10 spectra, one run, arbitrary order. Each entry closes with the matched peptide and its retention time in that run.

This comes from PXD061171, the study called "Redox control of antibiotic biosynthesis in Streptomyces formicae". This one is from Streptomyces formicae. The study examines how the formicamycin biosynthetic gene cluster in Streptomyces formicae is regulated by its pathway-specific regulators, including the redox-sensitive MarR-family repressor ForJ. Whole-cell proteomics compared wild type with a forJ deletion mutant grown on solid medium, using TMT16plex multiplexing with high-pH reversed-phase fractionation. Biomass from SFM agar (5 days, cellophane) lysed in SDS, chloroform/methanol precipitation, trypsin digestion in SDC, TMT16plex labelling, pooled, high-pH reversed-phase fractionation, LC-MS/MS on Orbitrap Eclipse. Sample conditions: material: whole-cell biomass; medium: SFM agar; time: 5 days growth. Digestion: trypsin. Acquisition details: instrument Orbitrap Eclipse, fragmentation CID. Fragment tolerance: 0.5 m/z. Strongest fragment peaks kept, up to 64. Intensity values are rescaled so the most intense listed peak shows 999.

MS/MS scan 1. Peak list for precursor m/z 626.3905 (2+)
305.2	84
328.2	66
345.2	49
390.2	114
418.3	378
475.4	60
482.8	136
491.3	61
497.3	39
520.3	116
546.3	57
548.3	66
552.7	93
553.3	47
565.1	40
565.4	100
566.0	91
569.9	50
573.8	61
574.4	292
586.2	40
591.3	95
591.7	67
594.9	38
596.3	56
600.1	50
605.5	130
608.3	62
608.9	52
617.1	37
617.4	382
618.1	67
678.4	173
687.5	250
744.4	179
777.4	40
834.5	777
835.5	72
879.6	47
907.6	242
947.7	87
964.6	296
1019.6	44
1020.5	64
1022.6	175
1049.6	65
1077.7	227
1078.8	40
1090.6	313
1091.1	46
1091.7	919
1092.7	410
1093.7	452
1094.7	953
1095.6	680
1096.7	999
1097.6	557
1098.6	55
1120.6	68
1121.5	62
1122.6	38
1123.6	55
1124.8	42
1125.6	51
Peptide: (tmtpro)-LGVLGYGLR [99%]
Fragment assignments: y3-NH3 = 328.2, y3 = 345.2, a1 = 390.2, b1 = 418.3, b2 = 475.4, y4-NH3 = 491.3, y5-NH3 = 548.3, y5 = 565.4, b3 = 574.4, prec-H2O++ = 617.4, y6 = 678.4, b4 = 687.5, b5 = 744.4, y7 = 777.4, y8 = 834.5, y8 isotope = 835.5, a6 = 879.6, b6 = 907.6, b7 = 964.6, b8 = 1077.7, b8 isotope = 1078.8
RT: 81.7 min

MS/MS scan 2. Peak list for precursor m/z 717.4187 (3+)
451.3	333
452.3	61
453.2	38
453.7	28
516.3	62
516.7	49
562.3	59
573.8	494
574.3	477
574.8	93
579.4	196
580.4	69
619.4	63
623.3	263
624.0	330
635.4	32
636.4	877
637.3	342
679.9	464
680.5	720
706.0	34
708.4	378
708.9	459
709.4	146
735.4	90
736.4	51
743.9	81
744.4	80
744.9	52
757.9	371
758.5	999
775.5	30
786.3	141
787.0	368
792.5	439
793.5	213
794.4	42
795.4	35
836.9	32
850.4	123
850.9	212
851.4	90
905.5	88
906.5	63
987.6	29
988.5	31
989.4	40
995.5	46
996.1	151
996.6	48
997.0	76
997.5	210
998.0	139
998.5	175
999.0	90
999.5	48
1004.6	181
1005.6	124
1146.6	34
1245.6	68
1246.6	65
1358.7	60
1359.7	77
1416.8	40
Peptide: (tmtpro)-RVENVEDVLGVGQK(tmtpro) [99%]
Fragment assignments: y1 = 451.3, y1 isotope = 452.3, b6++ = 516.3, y2-NH3 = 562.3, b7++ = 573.8, y2 = 579.4, y2 isotope = 580.4, y3-NH3 = 619.4, b8++ = 623.3, y3 = 636.4, y3 isotope = 637.3, b9++ = 679.9, b10++ = 708.9, y4 = 735.4, y4 isotope = 736.4, b11++ = 757.9, b12++ or b4-NH3 = 786.3, y5 = 792.5, y5 isotope = 793.5, b13++ = 850.9, y6 = 905.5, y6 isotope = 906.5, y7 = 1004.6, y7 isotope = 1005.6, b7 = 1146.6, b8 = 1245.6, b8 isotope = 1246.6, b9 = 1358.7
RT: 70.3 min

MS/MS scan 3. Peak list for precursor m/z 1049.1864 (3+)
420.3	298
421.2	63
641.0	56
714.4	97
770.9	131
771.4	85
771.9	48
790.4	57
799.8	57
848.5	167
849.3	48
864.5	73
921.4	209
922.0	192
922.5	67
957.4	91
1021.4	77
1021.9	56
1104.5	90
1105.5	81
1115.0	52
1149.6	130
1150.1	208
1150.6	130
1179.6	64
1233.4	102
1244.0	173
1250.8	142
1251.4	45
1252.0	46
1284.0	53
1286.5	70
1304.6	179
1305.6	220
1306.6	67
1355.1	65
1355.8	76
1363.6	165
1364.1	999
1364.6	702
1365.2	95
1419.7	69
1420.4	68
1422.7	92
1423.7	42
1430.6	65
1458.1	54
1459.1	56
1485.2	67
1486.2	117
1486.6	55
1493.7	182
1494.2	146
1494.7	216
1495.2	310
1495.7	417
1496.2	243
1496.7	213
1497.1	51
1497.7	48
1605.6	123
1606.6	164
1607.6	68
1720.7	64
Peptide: (tmtpro)-DPESDK(tmtpro)FIGEDAEWEEATEALR [99%]
Fragment assignments: b1 = 420.3, b1 isotope = 421.2, b6++ = 641.0, b7++ = 714.4, b8++ = 770.9, b5 = 848.5, b5 isotope = 849.3, b11++ = 921.4, b12++ = 957.4, b13++ = 1021.4, y9 = 1104.5, y17++ = 1150.1, y10 = 1233.4, b16++ = 1244.0, y19++ = 1250.8, y11 = 1304.6, y21++ = 1364.1, y12 = 1419.7, b21++ = 1486.2, y14 = 1605.6
RT: 83.5 min

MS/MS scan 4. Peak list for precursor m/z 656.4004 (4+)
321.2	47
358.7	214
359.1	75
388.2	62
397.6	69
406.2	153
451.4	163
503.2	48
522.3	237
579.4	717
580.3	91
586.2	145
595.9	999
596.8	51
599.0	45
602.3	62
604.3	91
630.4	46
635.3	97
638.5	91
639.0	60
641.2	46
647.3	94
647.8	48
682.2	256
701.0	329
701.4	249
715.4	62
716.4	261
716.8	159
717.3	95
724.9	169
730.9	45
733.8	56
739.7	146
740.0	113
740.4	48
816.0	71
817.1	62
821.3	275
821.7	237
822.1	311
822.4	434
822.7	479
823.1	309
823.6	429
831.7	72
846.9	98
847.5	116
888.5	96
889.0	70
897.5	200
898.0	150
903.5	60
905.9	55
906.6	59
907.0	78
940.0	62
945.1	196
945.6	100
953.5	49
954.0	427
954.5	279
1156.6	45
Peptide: (tmtpro)-TPVVGK(tmtpro)PLYETLHGAK(tmtpro) [99%]
Fragment assignments: y4++ = 358.7, b1 = 406.2, y1 = 451.4, b2 = 503.2, y2 = 522.3, y3 = 579.4, y3 isotope = 580.3, b6++ = 595.9, b3 = 602.3, b13+++ = 682.2, b8++ = 701.0, b4 = 701.4, y4 = 716.4, y10++ = 716.8, b15+++ = 724.9, y15+++ = 739.7, b10++ = 847.5, b11-H2O++ = 888.5, b11++ = 897.5, b12-H2O++ = 945.1, b12++ = 954.0
RT: 69.1 min

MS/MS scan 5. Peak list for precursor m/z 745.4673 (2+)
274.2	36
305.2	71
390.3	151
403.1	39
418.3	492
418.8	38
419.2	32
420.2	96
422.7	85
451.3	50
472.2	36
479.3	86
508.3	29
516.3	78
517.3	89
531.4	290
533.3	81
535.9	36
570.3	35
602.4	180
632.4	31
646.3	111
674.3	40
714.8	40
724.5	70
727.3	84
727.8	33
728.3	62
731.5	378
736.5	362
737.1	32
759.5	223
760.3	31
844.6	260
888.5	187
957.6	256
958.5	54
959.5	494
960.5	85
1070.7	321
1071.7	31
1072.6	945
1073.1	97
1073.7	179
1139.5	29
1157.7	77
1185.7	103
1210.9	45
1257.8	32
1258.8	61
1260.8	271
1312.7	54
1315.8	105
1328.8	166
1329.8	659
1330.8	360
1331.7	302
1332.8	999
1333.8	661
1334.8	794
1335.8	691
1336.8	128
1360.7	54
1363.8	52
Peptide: (tmtpro)-LLAEILISASR [99%]
Fragment assignments: a1 = 390.3, y4-NH3 = 403.1, b1 = 418.3, y4 = 420.2, y5-NH3 = 516.3, b2 = 531.4, y5 = 533.3, b3 = 602.4, y6 = 646.3, b4 = 731.5, prec-H2O++ = 736.5, y7 = 759.5, y7 isotope = 760.3, b5 = 844.6, y8 = 888.5, b6 = 957.6, b6 isotope = 958.5, y9 = 959.5, y9 isotope = 960.5, b7 = 1070.7, b7 isotope = 1071.7, y10 = 1072.6, b8 = 1157.7, b9-H2O = 1210.9, b10 = 1315.8
RT: 107.3 min

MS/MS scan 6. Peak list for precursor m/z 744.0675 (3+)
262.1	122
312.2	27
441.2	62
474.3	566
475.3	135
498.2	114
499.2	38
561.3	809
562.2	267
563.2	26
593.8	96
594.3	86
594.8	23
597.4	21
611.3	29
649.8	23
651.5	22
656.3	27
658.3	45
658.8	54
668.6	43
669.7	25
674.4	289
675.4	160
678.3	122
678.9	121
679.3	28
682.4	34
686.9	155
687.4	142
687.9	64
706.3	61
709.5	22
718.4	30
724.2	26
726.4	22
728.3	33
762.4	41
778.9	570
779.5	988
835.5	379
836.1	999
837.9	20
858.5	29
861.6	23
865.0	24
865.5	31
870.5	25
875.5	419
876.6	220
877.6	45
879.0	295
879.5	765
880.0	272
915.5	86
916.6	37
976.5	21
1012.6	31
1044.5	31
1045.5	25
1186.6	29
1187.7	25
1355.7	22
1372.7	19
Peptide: (tmtpro)-ATLDGLPDVEGLALSPDSR [99%]
Fragment assignments: y2 = 262.1, y4 = 474.3, y4 isotope = 475.3, y5 = 561.3, y5 isotope = 562.2, b9++ = 593.8, y6-H2O = 656.3, b10++ = 658.3, y6 = 674.4, y6 isotope = 675.4, b11++ = 686.9, y7-NH3 = 728.3, b5 = 762.4, b13++ = 778.9, b14++ = 835.5, y8 = 858.5, b6 = 875.5, b6 isotope = 876.6, b15++ = 879.5, y9 = 915.5, y9 isotope = 916.6, y10 = 1044.5, y10 isotope = 1045.5, b9 = 1186.6, b9 isotope = 1187.7, y13 = 1355.7, b11 = 1372.7
RT: 89.5 min

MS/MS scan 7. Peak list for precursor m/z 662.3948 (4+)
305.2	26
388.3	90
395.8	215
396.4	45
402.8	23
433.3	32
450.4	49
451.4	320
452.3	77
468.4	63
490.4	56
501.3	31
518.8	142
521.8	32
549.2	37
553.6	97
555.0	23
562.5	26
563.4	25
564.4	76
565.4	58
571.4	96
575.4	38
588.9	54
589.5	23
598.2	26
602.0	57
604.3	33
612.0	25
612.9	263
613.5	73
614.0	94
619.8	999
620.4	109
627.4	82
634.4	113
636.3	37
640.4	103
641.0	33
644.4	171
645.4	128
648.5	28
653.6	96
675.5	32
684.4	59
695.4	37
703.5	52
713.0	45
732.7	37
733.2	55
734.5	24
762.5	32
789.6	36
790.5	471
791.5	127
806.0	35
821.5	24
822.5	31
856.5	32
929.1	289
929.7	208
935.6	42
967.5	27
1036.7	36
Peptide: (tmtpro)-AVVTFLTSDEGK(tmtpro)PELK(tmtpro) [99%]
Fragment assignments: y4++ = 395.8, y1 = 451.4, y1 isotope = 452.3, b7++ = 518.8, b8-H2O++ = 553.6, y2 = 564.4, y10+++ = 571.4, b9++ = 619.8, y6++ = 640.4, y8++ = 762.5, y4 = 790.5, y4 isotope = 791.5, y9++ = 806.0, b5 = 822.5, y10++ = 856.5, b12++ = 929.1, b6 = 935.6, b7 = 1036.7
RT: 87.2 min

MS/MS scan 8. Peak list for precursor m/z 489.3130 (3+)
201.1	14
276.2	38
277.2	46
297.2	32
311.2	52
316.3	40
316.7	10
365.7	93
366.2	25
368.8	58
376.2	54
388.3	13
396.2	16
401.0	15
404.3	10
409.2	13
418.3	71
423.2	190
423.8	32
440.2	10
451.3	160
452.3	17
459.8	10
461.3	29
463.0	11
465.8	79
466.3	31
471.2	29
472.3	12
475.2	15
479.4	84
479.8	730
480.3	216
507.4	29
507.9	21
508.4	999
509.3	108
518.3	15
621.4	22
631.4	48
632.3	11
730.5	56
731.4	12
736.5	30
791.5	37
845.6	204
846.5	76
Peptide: (tmtpro)-NVLVDIGK(tmtpro) [99%]
Fragment assignments: b4++ = 365.7, y4++ = 368.8, y5++ = 418.3, b5++ = 423.2, y1 = 451.3, y1 isotope = 452.3, y6-H2O++ = 465.8, b6++ = 479.8, y2 = 508.4, y2 isotope = 509.3, y3 = 621.4, b3 = 631.4, b3 isotope = 632.3, b4 = 730.5, b4 isotope = 731.4, y4 = 736.5, b5 = 845.6, b5 isotope = 846.5
RT: 76.8 min

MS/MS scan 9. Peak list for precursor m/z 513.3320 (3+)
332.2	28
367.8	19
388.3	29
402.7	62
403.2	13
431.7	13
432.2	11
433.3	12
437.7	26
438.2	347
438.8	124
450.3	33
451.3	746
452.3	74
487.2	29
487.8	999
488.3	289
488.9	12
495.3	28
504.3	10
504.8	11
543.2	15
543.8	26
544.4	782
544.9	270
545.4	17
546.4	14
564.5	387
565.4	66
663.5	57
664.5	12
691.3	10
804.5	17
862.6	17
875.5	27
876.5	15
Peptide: (tmtpro)-SAEVLAVLK(tmtpro) [99%]
Fragment assignments: y3++ = 332.2, b5++ = 402.7, b6++ = 438.2, y1 = 451.3, y1 isotope = 452.3, b7++ = 487.8, b8++ = 544.4, y2 = 564.5, y2 isotope = 565.4, y3 = 663.5, y3 isotope = 664.5, b5 = 804.5, b6 = 875.5, b6 isotope = 876.5
RT: 84.5 min

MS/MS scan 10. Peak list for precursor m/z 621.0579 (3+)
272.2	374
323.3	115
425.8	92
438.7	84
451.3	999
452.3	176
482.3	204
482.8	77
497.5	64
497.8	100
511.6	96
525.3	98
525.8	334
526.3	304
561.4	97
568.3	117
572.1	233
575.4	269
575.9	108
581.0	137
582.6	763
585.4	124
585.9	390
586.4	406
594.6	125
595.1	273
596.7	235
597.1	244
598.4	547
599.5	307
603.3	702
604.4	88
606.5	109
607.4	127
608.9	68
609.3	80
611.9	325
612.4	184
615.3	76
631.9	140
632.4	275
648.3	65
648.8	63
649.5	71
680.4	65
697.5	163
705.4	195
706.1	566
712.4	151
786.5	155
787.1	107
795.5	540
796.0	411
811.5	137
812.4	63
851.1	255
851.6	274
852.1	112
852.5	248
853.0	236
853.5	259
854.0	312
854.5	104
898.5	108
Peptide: (tmtpro)-K(tmtpro)LIWPLTEPR [95%]
Fragment assignments: y2 = 272.2, b2++ = 425.8, b3++ = 482.3, y8-H2O++ = 497.5, b4++ = 575.4, b6++ = 680.4, y6 = 712.4, b8++ = 795.5, y7 = 898.5
RT: 84.3 min